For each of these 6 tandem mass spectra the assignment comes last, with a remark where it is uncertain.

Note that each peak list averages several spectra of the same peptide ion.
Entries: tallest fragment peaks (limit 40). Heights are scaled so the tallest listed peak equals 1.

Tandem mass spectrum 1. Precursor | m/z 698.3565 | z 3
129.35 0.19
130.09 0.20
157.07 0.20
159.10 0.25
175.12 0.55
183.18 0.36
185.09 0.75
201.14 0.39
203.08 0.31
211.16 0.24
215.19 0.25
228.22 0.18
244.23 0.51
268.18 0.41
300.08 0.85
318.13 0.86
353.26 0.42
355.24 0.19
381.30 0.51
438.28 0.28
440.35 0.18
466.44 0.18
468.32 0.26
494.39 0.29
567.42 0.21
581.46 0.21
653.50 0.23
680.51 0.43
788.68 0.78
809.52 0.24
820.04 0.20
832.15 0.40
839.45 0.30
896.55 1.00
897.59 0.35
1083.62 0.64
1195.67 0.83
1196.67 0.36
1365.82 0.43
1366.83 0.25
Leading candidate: DSDLSPLGLLWSELEGHPK - very high
Share of listed intensity explained: 61%
Peak annotations:
130.09 → y1-NH3
159.10 → W immonium
175.12 → a2
185.09 → b2-H2O
203.08 → b2
244.23 → y2
318.13 → b3
381.30 → y3
438.28 → y4
567.42 → y5
680.51 → y6
788.68 → y14 2+
809.52 → y7
832.15 → y15 2+
896.55 → y8
897.59 → y8 isotope
1195.67 → y10
1196.67 → y10 isotope
1365.82 → y12
1366.83 → y12 isotope

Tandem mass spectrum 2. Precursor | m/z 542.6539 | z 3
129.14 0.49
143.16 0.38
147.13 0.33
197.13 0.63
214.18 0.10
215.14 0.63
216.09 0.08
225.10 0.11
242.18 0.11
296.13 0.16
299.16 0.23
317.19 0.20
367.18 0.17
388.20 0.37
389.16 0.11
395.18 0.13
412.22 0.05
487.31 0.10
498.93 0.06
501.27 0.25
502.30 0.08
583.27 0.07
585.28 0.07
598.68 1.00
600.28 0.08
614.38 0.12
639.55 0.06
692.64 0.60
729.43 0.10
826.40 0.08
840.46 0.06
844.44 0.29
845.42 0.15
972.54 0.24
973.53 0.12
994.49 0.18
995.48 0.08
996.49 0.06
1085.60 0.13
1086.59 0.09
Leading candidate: ELAVQLKDDLLAAVK - very high
Share of listed intensity explained: 63%
Peak annotations:
129.14 → y1-H2O
147.13 → y1
215.14 → a2
225.10 → b2-H2O
296.13 → b3-H2O
299.16 → y3-H2O
317.19 → y3
388.20 → y4
389.16 → y4 isotope
395.18 → b4-H2O
501.27 → y5
502.30 → y5 isotope
614.38 → y6
692.64 → y13 2+
729.43 → y7
826.40 → y8-H2O
844.44 → y8
845.42 → y8 isotope
972.54 → y9
973.53 → y9 isotope
994.49 → b9-H2O
995.48 → b9-H2O isotope
1085.60 → y10
1086.59 → y10 isotope

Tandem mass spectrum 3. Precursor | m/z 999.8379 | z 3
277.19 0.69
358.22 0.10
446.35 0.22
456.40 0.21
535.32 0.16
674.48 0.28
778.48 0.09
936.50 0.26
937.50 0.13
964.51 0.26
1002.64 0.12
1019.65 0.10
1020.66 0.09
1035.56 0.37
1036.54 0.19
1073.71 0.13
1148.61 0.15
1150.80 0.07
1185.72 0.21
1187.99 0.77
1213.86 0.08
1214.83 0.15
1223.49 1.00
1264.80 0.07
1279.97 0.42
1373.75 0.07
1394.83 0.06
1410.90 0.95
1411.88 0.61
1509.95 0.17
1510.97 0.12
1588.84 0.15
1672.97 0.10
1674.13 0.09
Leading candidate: EFYIAGESYAGHYVPQLADVIVEGNKK - high
Share of listed intensity explained: 67%
Peak annotations:
277.19 → b2
446.35 → y4
535.32 → b4-H2O
674.48 → y6
1185.72 → y11
1187.99 → y22 2+
1223.49 → y23 2+
1279.97 → y24 2+
1410.90 → y13
1411.88 → y13 isotope
1509.95 → y14
1510.97 → y14 isotope
1672.97 → y15
1674.13 → y15 isotope

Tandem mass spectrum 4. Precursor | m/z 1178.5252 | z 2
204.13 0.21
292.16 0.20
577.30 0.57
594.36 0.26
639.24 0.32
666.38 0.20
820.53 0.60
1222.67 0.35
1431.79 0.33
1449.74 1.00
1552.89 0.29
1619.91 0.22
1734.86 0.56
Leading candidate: AC(+57.02)AGYVDAVEVDGDGGPGSVTTMK - low
Peak annotations:
204.13 → a2
594.36 → a6
666.38 → y6
820.53 → y8
1449.74 → y15
1619.91 → y17
1734.86 → y18

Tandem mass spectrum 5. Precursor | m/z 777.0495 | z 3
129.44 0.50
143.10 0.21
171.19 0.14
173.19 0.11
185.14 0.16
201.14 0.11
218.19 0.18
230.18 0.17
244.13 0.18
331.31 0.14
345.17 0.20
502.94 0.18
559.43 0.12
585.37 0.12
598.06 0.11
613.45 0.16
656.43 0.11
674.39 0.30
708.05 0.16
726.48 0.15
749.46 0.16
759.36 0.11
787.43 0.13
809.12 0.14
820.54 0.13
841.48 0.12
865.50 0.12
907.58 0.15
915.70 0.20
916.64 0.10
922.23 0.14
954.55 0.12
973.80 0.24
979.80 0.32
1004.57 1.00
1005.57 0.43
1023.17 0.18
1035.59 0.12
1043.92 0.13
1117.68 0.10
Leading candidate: AATQDILTTHC(+57.02)IPSATSDDLKA - very high
Share of listed intensity explained: 61%
Peak annotations:
143.10 → b2
218.19 → y2
244.13 → b3
331.31 → y3
502.94 → y10 2+
559.43 → y11 2+
598.06 → b11-H2O 2+
708.05 → y13 2+
749.46 → y7
809.12 → y15 2+
820.54 → y8
841.48 → b16 2+
865.50 → y16 2+
907.58 → y9
915.70 → b9
916.64 → b9 isotope
922.23 → y17 2+
979.80 → y18 2+
1004.57 → y10
1005.57 → y10 isotope
1035.59 → b10-NH3
1043.92 → y19 2+
1117.68 → y11

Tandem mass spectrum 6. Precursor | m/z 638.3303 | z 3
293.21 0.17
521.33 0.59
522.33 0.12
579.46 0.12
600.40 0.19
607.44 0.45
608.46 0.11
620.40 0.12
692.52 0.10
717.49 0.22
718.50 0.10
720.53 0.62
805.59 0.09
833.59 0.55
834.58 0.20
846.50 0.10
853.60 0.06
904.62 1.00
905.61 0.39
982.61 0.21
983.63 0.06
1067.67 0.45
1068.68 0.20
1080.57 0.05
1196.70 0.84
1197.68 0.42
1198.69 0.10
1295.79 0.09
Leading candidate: DVALAHILAYEVPSSN(+0.98)GR - high
Share of listed intensity explained: 91%
Peak annotations:
521.33 → y5
522.33 → y5 isotope
579.46 → a6
600.40 → y6-H2O or y17 3+
607.44 → b6
608.46 → b6 isotope
692.52 → a7
717.49 → y7
718.50 → y7 isotope
720.53 → b7
805.59 → a8 or y15-H2O 2+
833.59 → b8
834.58 → b8 isotope
846.50 → y8
904.62 → b9
905.61 → b9 isotope
1067.67 → b10
1068.68 → b10 isotope
1080.57 → y10
1196.70 → b11
1197.68 → b11 isotope
1295.79 → b12

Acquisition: Sample source (organism): Zea mays. Fragmentation technique: HCD. Expect fragment mass errors of up to 0.5 m/z.